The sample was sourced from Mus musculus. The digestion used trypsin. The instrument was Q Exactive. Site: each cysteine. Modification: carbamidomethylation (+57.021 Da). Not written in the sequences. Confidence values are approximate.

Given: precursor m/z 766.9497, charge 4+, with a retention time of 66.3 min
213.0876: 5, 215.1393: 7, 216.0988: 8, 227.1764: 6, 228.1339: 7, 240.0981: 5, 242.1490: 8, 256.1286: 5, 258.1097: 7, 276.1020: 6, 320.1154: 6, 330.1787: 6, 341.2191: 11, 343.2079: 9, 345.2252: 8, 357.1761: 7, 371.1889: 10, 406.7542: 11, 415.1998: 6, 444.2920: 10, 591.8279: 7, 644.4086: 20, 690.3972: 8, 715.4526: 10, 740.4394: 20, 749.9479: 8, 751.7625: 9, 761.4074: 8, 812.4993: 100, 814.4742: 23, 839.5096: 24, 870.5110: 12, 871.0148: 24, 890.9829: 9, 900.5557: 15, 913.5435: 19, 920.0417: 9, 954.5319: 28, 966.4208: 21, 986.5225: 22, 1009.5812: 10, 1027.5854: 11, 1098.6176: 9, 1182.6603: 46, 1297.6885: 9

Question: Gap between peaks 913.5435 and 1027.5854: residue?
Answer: Taking the difference yields 114.0419, in agreement with asparagine (N), residue mass 114.0429.

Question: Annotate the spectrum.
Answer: [(216.0988, "NT internal"), (228.1339, "VQ internal"), (242.1490, "LQ internal"), (256.1286, "PAS internal"), (341.2191, "VQL internal"), (345.2252, "y(3)"), (357.1761, "TPAS internal"), (406.7542, "y(8) 2+"), (444.2920, "y(4)"), (644.4086, "y(6)"), (715.4526, "y(7)"), (740.4394, "b(7)"), (749.9479, "b(14) 2+"), (751.7625, "b(21) 3+"), (812.4993, "y(8)"), (839.5096, "b(8)"), (870.5110, "b(16) 2+"), (871.0148, "b(16) 2+ M+1"), (913.5435, "y(9)"), (920.0417, "b(17) 2+"), (954.5319, "b(9)"), (1009.5812, "y(10)-H2O"), (1027.5854, "y(10)"), (1098.6176, "y(11)")]

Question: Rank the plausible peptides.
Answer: TGLRLQAVDKGLFVQLVQANTPASLVGLR
How sure: 0.99